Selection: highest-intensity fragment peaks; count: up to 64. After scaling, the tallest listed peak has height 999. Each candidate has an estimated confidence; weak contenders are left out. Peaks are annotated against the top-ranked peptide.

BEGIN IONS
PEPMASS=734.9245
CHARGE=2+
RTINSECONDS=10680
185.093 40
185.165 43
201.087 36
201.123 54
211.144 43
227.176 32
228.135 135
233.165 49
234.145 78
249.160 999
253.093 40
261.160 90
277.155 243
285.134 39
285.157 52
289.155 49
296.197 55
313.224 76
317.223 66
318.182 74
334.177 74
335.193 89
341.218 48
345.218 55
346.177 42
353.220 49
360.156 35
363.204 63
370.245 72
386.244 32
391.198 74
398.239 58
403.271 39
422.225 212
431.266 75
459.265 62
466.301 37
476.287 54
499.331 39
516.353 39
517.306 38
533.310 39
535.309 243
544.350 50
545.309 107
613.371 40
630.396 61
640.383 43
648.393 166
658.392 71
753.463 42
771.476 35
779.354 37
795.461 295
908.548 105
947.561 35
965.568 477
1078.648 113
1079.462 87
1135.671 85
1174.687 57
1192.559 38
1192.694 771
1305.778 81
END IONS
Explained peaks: y2 +SK 234.145; y3 +T 335.193; y4 +S 422.225; y5 +L 535.309; y6 +I 648.393; y7 +F 795.461; y8 +L 908.548; y9 +G 965.568; y10 +L 1078.648; y11 +G 1135.671; y12 +G 1192.694; y13 +L 1305.778; b2 +YL 277.155; b3 +G 334.177; b4 +G 391.198; y9-18 947.561; y12-18 1174.687; a2 249.160; a4 363.204; LS internal 201.123; IL internal 227.176; LGG internal 228.135; LF-28 internal 233.165; LF internal 261.160; GGLG internal 285.157; GLF internal 318.182; LGGL internal 341.218; LGLF internal 431.266
Rank 1: YLGGLGLFILSTSK
How sure: 99%
Modifications: none
From protein: Small ribosomal subunit protein uS8 (rpsH, P59031)
Protein's organism: Chlorobaculum tepidum
Neutral mass: 1467.834 Da
Order taken from the database: S13-K14

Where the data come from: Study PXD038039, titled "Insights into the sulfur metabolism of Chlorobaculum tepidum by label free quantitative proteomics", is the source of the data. The analysed material came from Chlorobaculum tepidum TLS. Conditions of this sample: material: whole cell lysate; time: 40 hours post incubation. The peptides come from proteins digested with trypsin. The fragments were produced by HCD.